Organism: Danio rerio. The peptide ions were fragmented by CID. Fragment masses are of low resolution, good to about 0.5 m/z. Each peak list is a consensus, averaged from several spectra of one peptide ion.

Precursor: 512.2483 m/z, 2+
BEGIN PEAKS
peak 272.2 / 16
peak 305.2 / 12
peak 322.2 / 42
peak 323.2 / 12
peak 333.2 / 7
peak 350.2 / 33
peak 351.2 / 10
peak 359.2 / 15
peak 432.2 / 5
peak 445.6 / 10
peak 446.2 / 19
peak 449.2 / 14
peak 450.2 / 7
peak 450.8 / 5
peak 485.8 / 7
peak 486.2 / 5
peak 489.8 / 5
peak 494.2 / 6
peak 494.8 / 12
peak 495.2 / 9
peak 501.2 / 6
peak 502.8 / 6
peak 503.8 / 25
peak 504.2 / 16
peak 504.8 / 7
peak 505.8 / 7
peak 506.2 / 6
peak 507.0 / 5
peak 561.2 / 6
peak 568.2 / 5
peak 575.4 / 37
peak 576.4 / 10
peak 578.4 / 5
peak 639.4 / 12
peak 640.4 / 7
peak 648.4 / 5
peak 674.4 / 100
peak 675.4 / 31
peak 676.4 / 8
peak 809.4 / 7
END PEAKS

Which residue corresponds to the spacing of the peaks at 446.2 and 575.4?
The spacing comes out at 129.2. That corresponds to glutamate (E), residue mass 129.0.

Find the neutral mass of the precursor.
Multiplying (m/z − 1.00728) by 2 gives a neutral mass of 1022.482 Da.

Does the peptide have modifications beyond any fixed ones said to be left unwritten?
None to report.

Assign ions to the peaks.
272.2 = y2, 322.2 = a2, 350.2 = b2, 351.2 = b2 13C, 359.2 = y3, 432.2 = b3-17, 446.2 = y4, 449.2 = b3, 575.4 = y5, 576.4 = y5 13C, 578.4 = b4, 674.4 = y6, 675.4 = y6 13C

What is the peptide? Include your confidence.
{"WYVESSPR": "very high, 99%"}

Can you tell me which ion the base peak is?
m/z 674.4 is y6: the last 6 residues (VESSPR), charge 1+.

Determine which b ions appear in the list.
b2, b3 and b4.